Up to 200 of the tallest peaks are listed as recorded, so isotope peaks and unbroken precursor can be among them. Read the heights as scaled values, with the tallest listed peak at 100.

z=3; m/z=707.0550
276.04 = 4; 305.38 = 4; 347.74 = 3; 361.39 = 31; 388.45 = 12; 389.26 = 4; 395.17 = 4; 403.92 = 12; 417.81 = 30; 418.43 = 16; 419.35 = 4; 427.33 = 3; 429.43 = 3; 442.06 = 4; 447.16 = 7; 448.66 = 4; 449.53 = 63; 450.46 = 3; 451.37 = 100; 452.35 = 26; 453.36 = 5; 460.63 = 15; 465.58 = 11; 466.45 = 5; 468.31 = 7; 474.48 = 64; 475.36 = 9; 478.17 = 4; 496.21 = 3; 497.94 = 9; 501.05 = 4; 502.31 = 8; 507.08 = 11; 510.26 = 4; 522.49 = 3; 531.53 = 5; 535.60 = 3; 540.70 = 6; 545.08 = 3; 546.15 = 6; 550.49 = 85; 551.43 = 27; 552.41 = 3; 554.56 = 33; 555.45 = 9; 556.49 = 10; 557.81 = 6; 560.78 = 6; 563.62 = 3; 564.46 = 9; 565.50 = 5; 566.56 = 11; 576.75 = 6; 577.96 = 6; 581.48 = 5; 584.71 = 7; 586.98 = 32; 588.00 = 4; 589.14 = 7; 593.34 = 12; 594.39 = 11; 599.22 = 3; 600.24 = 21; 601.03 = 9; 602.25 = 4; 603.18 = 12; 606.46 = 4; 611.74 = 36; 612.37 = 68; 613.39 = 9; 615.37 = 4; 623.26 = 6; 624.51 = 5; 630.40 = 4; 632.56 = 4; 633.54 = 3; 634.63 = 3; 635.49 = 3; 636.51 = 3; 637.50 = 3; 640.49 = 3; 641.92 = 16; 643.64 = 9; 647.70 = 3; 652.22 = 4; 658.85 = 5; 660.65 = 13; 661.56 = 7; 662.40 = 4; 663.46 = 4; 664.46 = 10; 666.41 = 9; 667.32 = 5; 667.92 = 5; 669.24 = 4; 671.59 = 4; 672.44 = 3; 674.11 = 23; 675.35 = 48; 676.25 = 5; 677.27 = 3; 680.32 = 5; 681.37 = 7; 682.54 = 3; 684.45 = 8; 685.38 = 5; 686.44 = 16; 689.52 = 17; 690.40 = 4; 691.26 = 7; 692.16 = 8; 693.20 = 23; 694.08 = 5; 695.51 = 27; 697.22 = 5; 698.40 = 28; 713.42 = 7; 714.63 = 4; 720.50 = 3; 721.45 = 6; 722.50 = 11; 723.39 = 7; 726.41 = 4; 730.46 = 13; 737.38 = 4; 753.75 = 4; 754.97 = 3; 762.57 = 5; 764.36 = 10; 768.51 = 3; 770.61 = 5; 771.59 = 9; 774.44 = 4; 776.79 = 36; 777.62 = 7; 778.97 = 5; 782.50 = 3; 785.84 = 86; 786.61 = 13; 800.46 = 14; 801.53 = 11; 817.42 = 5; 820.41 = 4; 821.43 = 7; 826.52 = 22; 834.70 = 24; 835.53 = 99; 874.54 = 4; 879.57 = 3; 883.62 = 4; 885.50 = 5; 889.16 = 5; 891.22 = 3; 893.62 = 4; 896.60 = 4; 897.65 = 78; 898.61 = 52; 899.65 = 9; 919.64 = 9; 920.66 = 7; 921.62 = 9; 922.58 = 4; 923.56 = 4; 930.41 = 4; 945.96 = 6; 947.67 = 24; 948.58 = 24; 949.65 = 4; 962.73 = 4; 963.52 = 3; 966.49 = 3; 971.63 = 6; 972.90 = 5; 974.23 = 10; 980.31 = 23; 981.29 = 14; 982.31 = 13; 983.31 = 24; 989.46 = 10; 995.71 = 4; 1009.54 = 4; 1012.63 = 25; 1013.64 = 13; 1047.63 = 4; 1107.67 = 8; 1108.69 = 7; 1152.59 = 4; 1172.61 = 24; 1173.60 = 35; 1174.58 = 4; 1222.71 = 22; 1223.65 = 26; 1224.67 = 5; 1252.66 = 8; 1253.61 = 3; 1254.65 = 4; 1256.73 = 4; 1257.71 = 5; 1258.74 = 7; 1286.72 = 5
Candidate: C[Carbamidomethyl]K[TMTpro]QLIC[Carbamidomethyl]DPSYVK[TMTpro]
Reliability: 0.99
PTMs: carbamidomethylation on C1, a TMTpro tag on K2, carbamidomethylation on C6 and a TMTpro tag on K12 | Monoisotopic mass: 2118.1463 Da | Error: -1.5 ppm | Intensity explained: 41% | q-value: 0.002 | Protein: Rab GDP dissociation inhibitor beta (GDI2, P50395) | Observed mass: 2118.143 Da | Residues the ladder does not order: none
Identified fragments:
451.37  y1
785.84  b10^2
550.49  y2
897.65  y5
474.48  b5^2
449.53  y5^2
898.61  y5 13C
611.74  b7^2
554.56  b6^2
586.98  y7^2
361.39  b3^2
417.81  b4^2
551.43  y2 13C
695.51  y3-18 or b9-17^2
452.35  y1 13C
1012.63  y6
1172.61  y7
947.67  b5
980.31  y11^2
1222.71  b7
800.46  y4
660.65  b8^2
1013.64  y6 13C
593.34  b2
507.08  y6^2
919.64  a5
643.64  y8^2
1107.67  b6
713.42  y3
1108.69  b6 13C
721.45  b3

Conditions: Taxonomy: Homo sapiens. Conditions of this sample: strain: HEK293T; material: cell lysate, soluble fraction after heating; treatment: thermal gradient 42-62 °C (PISA); fraction: 3. Digestion: trypsin. The peptide ions were fragmented by CID; the mass spectrometer was Orbitrap Eclipse. Fragments were measured at unit resolution, so match them within 0.5 m/z.